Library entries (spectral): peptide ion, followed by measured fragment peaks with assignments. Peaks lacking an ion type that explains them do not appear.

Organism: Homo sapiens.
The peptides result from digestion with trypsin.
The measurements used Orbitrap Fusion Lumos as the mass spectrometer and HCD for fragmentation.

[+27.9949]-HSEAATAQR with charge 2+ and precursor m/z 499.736
101.071:3 immonium Q
102.055:2 immonium E
110.071:100 immonium H
112.086:2 immonium R-NH3
138.066:19 a1
158.093:4 y1-NH3
166.061:75 b1
175.119:20 y1
200.103:3 internal-AQ
225.098:26 a2
235.083:24 b2-H2O
253.093:30 b2
286.151:6 y2-NH3
288.118:2 internal-SEA
303.177:3 y2
354.141:6 a3
357.188:2 y3-NH3
364.125:14 b3-H2O
374.215:8 y3
382.136:22 b3
435.163:7 b4-H2O
453.172:15 b4
458.239:4 y4-NH3
475.262:19 y4
490.731:96 prec-H2O^2+
506.199:3 b5-H2O
524.212:4 b5
546.299:37 y5
607.247:4 b6-H2O
617.335:47 y6
678.286:2 b7-H2O
728.367:6 y7-H2O
746.377:45 y7
815.396:5 y8-H2O
833.408:53 y8
Estimated confidence: fairly confident, 90%